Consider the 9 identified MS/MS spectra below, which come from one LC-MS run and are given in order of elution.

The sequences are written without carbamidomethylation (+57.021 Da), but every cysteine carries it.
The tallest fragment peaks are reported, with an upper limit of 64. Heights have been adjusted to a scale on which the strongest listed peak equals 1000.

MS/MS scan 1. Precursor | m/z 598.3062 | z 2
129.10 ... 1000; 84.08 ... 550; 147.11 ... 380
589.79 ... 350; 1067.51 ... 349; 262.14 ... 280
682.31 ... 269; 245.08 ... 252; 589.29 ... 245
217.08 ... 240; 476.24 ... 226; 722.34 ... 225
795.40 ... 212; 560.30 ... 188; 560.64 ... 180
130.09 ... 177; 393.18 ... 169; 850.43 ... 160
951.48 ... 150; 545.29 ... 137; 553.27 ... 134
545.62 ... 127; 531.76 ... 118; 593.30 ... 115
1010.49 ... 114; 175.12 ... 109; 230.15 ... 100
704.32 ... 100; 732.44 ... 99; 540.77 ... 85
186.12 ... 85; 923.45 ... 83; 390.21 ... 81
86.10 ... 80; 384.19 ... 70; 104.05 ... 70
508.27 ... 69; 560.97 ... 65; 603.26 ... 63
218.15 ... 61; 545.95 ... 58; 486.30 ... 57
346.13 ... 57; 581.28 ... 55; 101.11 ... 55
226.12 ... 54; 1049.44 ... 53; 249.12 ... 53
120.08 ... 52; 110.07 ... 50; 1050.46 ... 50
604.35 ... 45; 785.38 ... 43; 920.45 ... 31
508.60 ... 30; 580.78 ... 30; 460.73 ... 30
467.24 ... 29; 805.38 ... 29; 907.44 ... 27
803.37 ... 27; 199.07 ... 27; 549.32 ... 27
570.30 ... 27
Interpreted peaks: {"84.08": "imm(K-NH3)", "86.10": "imm(L/I)", "101.11": "a1+", "175.12": "y1+", "186.12": "b2+", "384.19": "b4-NH3+", "390.21": "y4+", "553.27": "y5+", "589.79": "p-NH3++", "682.31": "y6+", "795.40": "y7+", "907.44": "b8+", "923.45": "y8+", "1010.49": "y9+", "1067.51": "y10+"}
Candidate peptides:
1) KGSQIEYTGGR, probability 99%

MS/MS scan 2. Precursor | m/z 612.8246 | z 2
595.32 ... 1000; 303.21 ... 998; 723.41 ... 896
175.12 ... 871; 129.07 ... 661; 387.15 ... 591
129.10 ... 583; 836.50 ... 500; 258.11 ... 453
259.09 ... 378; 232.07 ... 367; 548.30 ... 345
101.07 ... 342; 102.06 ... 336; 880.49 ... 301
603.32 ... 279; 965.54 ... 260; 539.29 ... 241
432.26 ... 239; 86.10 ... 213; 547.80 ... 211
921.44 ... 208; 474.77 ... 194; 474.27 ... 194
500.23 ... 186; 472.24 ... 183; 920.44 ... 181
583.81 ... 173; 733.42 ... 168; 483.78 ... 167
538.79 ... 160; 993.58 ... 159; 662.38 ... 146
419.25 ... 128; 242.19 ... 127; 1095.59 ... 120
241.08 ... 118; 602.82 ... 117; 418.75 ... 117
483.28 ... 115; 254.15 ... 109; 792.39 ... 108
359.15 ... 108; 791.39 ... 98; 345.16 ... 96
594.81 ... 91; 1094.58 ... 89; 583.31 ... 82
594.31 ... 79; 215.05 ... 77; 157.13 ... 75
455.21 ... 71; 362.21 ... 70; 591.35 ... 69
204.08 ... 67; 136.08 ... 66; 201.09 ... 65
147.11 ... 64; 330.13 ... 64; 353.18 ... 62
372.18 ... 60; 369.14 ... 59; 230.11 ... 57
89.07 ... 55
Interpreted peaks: {"86.10": "imm(L/I)", "129.10": "y1-H2O+", "147.11": "y1+", "204.08": "a2+", "232.07": "b2+", "345.16": "b3+", "591.35": "y6+", "662.38": "y7+", "733.42": "y8+", "880.49": "y9+", "993.58": "y10+"}
Candidate peptides:
1) ACIFAATGASKK, probability 90%

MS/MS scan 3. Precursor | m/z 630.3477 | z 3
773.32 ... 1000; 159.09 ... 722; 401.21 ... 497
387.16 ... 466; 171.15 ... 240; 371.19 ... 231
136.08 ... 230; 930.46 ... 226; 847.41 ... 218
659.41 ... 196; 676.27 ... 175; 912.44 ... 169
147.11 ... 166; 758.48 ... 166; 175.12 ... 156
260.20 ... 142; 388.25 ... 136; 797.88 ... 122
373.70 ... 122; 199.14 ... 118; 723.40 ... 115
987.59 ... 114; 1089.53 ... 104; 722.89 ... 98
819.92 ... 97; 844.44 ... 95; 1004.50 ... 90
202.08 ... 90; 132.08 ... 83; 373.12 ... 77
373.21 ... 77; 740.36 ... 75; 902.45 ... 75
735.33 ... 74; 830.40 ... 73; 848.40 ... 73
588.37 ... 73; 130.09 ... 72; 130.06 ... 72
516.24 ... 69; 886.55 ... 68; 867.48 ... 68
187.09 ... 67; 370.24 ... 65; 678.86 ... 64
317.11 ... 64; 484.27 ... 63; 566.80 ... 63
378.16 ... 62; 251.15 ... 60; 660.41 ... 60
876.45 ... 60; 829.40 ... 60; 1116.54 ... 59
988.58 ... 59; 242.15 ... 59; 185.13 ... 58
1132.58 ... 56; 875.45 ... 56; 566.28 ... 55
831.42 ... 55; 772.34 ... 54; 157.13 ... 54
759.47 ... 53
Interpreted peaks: {"130.09": "y1-NH3+", "147.11": "y1+", "260.20": "y2+", "370.24": "y3-H2O+", "388.25": "y3+", "566.28": "b9++", "588.37": "y5+", "659.41": "y6+", "758.48": "y7+", "886.55": "y8+", "902.45": "b7+", "987.59": "y9+"}
Candidate peptides:
1) RKDTCIQTQVASLQLK, probability 90%
Probable co-eluting peptide: AGSAGKIDETWPCDPER (3+, m/z 630.29): y1+ 175.12, y3+ 401.21, y4+ 516.24, y6+ 773.32, b9+ 829.40, b10+ 930.46, b11+ 1116.54

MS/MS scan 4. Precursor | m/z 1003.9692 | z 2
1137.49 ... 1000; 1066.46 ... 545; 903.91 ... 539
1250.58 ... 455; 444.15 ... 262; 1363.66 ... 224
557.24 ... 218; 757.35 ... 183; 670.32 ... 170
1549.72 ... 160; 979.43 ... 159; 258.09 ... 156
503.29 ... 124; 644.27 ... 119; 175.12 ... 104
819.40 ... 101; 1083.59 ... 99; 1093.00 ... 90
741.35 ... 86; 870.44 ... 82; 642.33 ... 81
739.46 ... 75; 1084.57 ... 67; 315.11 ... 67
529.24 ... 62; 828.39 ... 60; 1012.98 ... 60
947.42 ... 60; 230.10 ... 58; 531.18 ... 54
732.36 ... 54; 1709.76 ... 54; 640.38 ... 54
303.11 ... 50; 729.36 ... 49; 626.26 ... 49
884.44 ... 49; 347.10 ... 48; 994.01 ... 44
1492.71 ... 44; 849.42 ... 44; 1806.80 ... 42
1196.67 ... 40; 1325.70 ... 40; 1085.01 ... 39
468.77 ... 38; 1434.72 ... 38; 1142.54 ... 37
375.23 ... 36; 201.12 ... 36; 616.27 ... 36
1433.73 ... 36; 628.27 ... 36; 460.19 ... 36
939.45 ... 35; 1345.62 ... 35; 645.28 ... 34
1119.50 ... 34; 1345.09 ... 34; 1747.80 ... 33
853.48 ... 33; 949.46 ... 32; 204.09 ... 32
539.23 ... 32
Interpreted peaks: {"175.12": "y1+", "201.12": "b2+", "230.10": "PC-CO internal", "258.09": "PC internal", "315.11": "PCG internal", "347.10": "CGE internal", "375.23": "y3+", "444.15": "PCGE internal", "460.19": "CGEL internal", "503.29": "y4+", "557.24": "PCGEL internal", "616.27": "a6+", "626.26": "b6-H2O+", "644.27": "b6+", "670.32": "PCGELI internal", "729.36": "a7+", "732.36": "y6+", "757.35": "b7+", "819.40": "y7+", "870.44": "b8+", "903.91": "y16++", "947.42": "y17++", "979.43": "y8+", "1066.46": "y9+", "1137.49": "y10+", "1250.58": "y11+", "1363.66": "y12+", "1492.71": "y13+", "1549.72": "y14+", "1709.76": "y15+", "1806.80": "y16+"}
Candidate peptides:
1) ISPCGELIASCSNDQTVR, probability 99%

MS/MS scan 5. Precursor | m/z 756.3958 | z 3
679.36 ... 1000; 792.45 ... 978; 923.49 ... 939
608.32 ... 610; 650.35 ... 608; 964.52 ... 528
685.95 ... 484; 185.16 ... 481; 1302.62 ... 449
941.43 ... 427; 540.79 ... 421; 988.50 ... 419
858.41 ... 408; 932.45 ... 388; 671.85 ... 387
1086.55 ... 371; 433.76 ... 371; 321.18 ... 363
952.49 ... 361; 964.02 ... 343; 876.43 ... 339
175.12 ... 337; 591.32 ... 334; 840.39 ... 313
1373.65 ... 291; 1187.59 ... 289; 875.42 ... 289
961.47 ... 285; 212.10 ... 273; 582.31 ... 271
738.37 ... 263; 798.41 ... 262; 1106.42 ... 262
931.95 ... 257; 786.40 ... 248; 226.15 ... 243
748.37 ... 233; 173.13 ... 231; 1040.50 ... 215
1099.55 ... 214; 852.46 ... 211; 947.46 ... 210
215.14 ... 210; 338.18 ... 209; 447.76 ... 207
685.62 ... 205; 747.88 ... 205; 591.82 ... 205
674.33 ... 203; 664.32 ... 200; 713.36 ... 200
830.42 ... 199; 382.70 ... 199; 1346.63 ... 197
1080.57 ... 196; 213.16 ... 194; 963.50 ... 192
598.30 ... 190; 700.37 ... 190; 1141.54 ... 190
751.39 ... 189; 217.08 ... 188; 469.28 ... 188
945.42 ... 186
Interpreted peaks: {"217.08": "DT internal", "226.15": "KP internal", "321.18": "y3+", "382.70": "b7-NH3++", "447.76": "b8++", "540.79": "b10++", "582.31": "b11-H2O++", "591.32": "b11++", "608.32": "y6+", "650.35": "b6-NH3+", "664.32": "b12-NH3++", "679.36": "y7+", "738.37": "b13++", "786.40": "b14-NH3++", "792.45": "y8+", "830.42": "b15++", "923.49": "y9+", "1080.57": "b10+", "1086.55": "y10+", "1187.59": "y11+", "1302.62": "y12+", "1373.65": "y13+"}
Candidate peptides:
1) VRKPDANIADTYMLASTVSSK, probability 90%

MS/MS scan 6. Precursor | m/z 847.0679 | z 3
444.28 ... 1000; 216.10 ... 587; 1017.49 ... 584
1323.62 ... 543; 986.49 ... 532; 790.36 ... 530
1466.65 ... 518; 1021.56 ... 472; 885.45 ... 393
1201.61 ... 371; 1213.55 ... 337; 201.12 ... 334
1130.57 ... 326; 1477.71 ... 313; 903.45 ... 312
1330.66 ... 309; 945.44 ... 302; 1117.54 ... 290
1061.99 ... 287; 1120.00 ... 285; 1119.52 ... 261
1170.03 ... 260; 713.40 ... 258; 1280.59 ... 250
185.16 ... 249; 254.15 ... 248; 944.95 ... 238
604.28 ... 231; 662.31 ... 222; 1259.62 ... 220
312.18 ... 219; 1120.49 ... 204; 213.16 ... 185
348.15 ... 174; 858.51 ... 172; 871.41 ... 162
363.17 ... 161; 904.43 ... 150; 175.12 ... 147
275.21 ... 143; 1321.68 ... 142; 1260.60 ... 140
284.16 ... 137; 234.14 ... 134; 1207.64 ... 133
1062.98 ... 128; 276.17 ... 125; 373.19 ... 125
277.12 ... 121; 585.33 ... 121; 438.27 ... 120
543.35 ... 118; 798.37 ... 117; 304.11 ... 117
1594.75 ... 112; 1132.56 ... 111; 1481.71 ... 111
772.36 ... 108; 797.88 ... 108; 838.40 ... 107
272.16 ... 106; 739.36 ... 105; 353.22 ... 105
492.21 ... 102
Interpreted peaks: {"201.12": "b2+", "275.21": "y2+", "284.16": "b3-H2O+", "304.11": "STD internal", "438.27": "y3+", "585.33": "y4+", "713.40": "y5+", "797.88": "y13++", "798.37": "b7+", "871.41": "y14++", "885.45": "y7+", "944.95": "y15++", "945.44": "b8+", "986.49": "y8+", "1061.99": "y17++", "1117.54": "y9+", "1119.52": "y18++", "1130.57": "b10+", "1170.03": "y19++", "1213.55": "y20++", "1280.59": "y10+", "1466.65": "y12+", "1594.75": "y13+"}
Candidate peptides:
1) LSTDSFFFKGEYMTGDQFYKK, probability 99%

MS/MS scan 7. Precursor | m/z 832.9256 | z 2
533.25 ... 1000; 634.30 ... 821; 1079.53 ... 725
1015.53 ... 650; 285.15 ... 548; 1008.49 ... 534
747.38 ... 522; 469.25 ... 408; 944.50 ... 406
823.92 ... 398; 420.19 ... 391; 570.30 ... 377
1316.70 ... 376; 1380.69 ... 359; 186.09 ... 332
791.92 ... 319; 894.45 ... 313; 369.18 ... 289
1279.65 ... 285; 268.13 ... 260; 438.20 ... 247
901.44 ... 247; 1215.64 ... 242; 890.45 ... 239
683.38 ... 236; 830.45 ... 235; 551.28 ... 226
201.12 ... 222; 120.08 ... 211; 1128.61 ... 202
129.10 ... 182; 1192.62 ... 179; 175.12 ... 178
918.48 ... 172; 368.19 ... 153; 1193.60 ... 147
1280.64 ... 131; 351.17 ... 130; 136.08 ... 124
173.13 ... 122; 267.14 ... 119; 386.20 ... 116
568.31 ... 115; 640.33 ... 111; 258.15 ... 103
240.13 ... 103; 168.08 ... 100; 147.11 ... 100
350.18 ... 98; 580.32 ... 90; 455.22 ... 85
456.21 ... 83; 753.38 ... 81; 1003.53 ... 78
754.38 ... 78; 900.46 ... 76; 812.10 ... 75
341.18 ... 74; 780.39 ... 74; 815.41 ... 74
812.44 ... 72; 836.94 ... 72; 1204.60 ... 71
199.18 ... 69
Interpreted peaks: {"120.08": "imm(F)", "168.08": "b2-H2O+", "173.13": "VT-CO internal", "175.12": "y1+", "186.09": "b2+", "201.12": "VT internal", "240.13": "GVT-H2O internal", "258.15": "GVT internal", "267.14": "b3-H2O+", "268.13": "b3-NH3+", "285.15": "b3+", "368.19": "b4-H2O+", "369.18": "b4-NH3+", "386.20": "b4+", "455.22": "b5-H2O+", "456.21": "b5-NH3+", "469.25": "y4-CH4SO+", "533.25": "y4+", "568.31": "b6-H2O+", "570.30": "y5-CH4SO+", "634.30": "y5+", "640.33": "y11++", "683.38": "y6-CH4SO+", "747.38": "y6+", "753.38": "b8-H2O+", "754.38": "b8-NH3+", "823.92": "p-H2O++", "830.45": "y7-CH4SO+", "894.45": "y7+", "900.46": "b9-H2O+", "901.44": "b9-NH3+", "944.50": "y8-CH4SO+", "1008.49": "y8+", "1015.53": "y9-CH4SO+", "1079.53": "y9+", "1128.61": "y10-CH4SO+", "1192.62": "y10+", "1215.64": "y11-CH4SO+", "1279.65": "y11+", "1316.70": "y12-CH4SO+", "1380.69": "y12+"}
Candidate peptides:
1) QGVTSLANFITPNM[+15.9949]R, probability 99%

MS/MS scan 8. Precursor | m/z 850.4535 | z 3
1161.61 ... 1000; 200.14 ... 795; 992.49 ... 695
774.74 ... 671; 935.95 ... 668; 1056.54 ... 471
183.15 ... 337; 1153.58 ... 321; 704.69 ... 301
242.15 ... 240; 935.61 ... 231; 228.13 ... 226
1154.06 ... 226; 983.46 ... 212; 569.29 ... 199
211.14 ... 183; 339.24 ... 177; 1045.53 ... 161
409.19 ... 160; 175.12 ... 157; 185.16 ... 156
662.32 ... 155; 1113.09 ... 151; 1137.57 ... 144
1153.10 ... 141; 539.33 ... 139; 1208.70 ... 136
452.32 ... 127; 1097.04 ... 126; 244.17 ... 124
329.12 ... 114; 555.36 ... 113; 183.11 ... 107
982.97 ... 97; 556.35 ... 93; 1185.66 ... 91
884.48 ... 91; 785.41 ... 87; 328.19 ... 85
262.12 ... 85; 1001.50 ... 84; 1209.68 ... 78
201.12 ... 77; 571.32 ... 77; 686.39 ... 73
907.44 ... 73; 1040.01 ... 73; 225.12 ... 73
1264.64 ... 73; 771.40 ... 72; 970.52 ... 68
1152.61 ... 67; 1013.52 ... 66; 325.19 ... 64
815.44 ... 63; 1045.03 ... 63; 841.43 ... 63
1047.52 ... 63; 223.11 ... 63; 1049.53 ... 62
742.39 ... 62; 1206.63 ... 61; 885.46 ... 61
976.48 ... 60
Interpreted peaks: {"175.12": "y1+", "183.15": "IP-CO internal", "200.14": "a2+", "211.14": "IP internal", "228.13": "b2+", "325.19": "b3+", "328.19": "VID internal", "339.24": "PIK internal", "452.32": "IPIK internal", "569.29": "y9++", "742.39": "y19+++", "774.74": "y20+++", "907.44": "y15++", "935.95": "y16++", "992.49": "y17++", "1047.52": "y18-H2O++", "1056.54": "y18++", "1113.09": "y19++", "1137.57": "y9+", "1152.61": "y20-H2O++", "1153.10": "y20-NH3++", "1161.61": "y20++"}
Candidate peptides:
1) NIPIKLGDFSVIDSEFSNIRER, probability 90%

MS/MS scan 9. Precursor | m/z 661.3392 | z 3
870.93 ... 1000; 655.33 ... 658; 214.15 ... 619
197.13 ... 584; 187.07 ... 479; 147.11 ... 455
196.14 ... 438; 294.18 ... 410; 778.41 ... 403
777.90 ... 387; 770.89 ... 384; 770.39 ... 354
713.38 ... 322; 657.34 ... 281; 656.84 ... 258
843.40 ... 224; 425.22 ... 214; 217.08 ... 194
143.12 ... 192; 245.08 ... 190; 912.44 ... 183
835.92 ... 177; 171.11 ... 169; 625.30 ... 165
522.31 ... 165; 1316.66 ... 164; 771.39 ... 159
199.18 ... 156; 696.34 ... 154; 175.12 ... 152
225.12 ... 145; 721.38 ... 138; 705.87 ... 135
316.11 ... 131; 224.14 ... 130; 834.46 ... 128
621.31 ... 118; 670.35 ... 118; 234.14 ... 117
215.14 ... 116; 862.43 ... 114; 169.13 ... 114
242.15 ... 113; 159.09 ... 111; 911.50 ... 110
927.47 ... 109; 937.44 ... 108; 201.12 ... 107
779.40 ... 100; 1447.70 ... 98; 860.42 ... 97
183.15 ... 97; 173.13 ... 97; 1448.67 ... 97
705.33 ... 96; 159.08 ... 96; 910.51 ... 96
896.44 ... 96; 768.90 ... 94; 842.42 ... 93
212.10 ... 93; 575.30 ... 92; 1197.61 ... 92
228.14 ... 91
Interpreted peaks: {"143.12": "IG-CO internal", "147.11": "y1+", "159.08": "GE-CO internal", "171.11": "IG internal", "187.07": "GE internal", "214.15": "a2+", "224.14": "b2-H2O+", "225.12": "b2-NH3+", "242.15": "b2+", "294.18": "y2+", "316.11": "GEE internal", "425.22": "y3+", "621.31": "y10++", "625.30": "y5+", "655.33": "p-H2O+++", "656.84": "y11++", "657.34": "y11++ isotope", "696.34": "y6+", "705.87": "b13-H2O++", "713.38": "y12++", "768.90": "y13-H2O++", "770.39": "b14-H2O++", "770.89": "b14-NH3++", "777.90": "y13++", "778.41": "y13++ isotope", "779.40": "b14++", "835.92": "b15-H2O++", "842.42": "y14++", "843.40": "y7+", "870.93": "y15++", "927.47": "y16++"}
Candidate peptides:
1) QIGEEIARLEFAAEMFK, probability 99%

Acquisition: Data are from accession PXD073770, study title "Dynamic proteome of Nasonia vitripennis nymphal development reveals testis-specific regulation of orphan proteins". The sample was prepared from Nasonia vitripennis. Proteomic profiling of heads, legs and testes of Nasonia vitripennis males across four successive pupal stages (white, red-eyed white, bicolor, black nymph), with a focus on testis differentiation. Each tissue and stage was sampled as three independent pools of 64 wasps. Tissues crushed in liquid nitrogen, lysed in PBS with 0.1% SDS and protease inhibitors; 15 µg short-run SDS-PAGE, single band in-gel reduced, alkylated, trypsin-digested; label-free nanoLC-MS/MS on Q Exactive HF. Proteolysis: trypsin. Tandem mass spectra were obtained on Q Exactive HF.